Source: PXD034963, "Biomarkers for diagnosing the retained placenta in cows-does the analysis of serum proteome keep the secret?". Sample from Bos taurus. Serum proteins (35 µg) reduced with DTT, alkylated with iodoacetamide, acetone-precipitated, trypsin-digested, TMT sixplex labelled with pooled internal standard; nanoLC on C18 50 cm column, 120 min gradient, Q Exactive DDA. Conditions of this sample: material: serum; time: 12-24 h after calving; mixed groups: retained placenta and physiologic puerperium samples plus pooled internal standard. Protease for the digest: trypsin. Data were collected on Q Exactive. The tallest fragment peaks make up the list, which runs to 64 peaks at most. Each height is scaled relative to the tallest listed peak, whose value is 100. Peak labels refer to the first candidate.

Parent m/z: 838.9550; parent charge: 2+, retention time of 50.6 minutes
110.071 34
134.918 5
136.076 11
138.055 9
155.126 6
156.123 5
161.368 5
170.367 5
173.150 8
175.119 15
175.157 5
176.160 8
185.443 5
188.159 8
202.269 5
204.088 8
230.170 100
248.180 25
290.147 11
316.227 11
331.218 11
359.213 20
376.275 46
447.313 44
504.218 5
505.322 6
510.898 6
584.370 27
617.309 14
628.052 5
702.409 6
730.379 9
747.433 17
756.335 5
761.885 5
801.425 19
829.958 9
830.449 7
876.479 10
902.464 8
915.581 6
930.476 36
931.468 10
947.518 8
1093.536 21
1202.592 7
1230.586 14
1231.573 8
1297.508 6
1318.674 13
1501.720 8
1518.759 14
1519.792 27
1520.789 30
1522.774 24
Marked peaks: 110.071 [H immonium], 136.076 [Y immonium], 230.170 [intact tag], 331.218 [a1], 359.213 [b1], 376.275 [y1], 447.313 [y2], 584.370 [y3], 617.309 [b5], 730.379 [b6], 747.433 [y4], 801.425 [b7], 829.958 [prec-H2O++], 830.449 [prec-NH3++], 876.479 [y5], 930.476 [b8], 947.518 [y6], 1093.536 [b9], 1202.592 [a10], 1230.586 [b10], 1318.674 [y11]
Putative peptide: [TMT6plex]-EGGGSLAEYHAK[TMT6plex] 99%
Modified residues: a TMT 6/10/11-plex tag on the N-terminus and a TMT 6/10/11-plex tag on K12
Formula: C68[13C]8H119N17[15N]2O23
Calculated mass: 1675.8935 Da
Share of listed intensity explained: 60%
Backbone bonds with an ion: 8 of 11
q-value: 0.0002
From protein: Apolipoprotein A-I (APOA1, P15497)
Protein's organism: Bos taurus
Order not fixed by the main ion series: G2-S5